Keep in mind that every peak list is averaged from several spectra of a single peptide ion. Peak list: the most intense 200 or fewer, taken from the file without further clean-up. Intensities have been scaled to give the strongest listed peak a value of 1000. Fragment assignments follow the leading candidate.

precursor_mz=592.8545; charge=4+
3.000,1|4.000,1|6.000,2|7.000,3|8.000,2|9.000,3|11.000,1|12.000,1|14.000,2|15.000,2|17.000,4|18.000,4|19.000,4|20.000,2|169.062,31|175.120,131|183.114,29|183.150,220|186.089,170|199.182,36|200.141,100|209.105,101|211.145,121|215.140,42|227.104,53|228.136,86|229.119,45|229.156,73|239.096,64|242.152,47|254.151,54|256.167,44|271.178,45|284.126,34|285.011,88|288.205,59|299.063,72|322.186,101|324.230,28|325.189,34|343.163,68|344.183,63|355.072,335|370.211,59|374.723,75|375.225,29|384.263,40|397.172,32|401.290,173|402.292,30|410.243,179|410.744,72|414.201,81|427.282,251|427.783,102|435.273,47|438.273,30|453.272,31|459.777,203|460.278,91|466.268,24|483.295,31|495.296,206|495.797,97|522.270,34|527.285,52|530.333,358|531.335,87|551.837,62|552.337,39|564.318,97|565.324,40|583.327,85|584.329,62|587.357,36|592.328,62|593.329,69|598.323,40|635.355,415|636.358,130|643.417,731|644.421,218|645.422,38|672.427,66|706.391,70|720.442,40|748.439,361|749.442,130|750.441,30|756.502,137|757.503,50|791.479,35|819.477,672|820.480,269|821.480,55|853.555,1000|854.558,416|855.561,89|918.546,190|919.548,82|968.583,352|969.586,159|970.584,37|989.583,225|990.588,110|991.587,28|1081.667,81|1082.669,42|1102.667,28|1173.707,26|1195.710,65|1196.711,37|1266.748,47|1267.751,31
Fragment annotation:
  175.120 y1
  183.150 int. PI-CO
  186.089 int. AN
  200.141 int. NI-CO
  209.105 b2
  211.145 int. PI
  228.136 int. NI
  229.119 int. ID
  242.152 int. AVA
  256.167 int. ALA
  271.178 y2-NH3
  288.205 y2
  322.186 b3
  324.230 int. PII
  343.163 int. NID
  370.211 int. ALAN
  374.723 b7++
  375.225 b7++ isotope
  384.263 y3-NH3
  401.290 y3
  402.292 y3 isotope
  410.243 b8++
  410.744 b8++ isotope
  414.201 int. ANID
  427.282 y7++
  427.783 y7++ isotope
  435.273 b4
  453.272 int. PIIE
  459.777 b9++
  460.278 b9++ isotope
  495.296 b10++
  495.797 b10++ isotope
  530.333 y4
  531.335 y4 isotope
  551.837 b11++
  552.337 b11++ isotope
  564.318 b5
  565.324 b5 isotope
  587.357 b12++
  635.355 b6
  636.358 b6 isotope
  643.417 y5
  644.421 y5 isotope
  645.422 y5 2nd isotope
  720.442 a7
  748.439 b7
  749.442 b7 isotope
  750.441 b7 2nd isotope
  756.502 y6
  757.503 y6 isotope
  791.479 a8
  819.477 b8
  820.480 b8 isotope
  821.480 b8 2nd isotope
  853.555 y7
  854.558 y7 isotope
  855.561 y7 2nd isotope
  918.546 b9
  919.548 b9 isotope
  968.583 y8
  969.586 y8 isotope
  970.584 y8 2nd isotope
  989.583 b10
  990.588 b10 isotope
  991.587 b10 2nd isotope
  1081.667 y9
  1082.669 y9 isotope
  1102.667 b11
  1173.707 b12
  1195.710 y10
  1196.711 y10 isotope
  1266.748 y11
  1267.751 y11 isotope
Peptide candidates:
#1 AHILEALAVALANIDPIIELIR - 0.99
Modified residues: none
Elemental formula: C109H186N28O30
Explained intensity: 86%
Protein match: DNA gyrase subunit A (gyrA, P0AES4)
Protein positions: 377-398
Organism: Escherichia coli

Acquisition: Species: Escherichia coli. The method of fragmentation was HCD.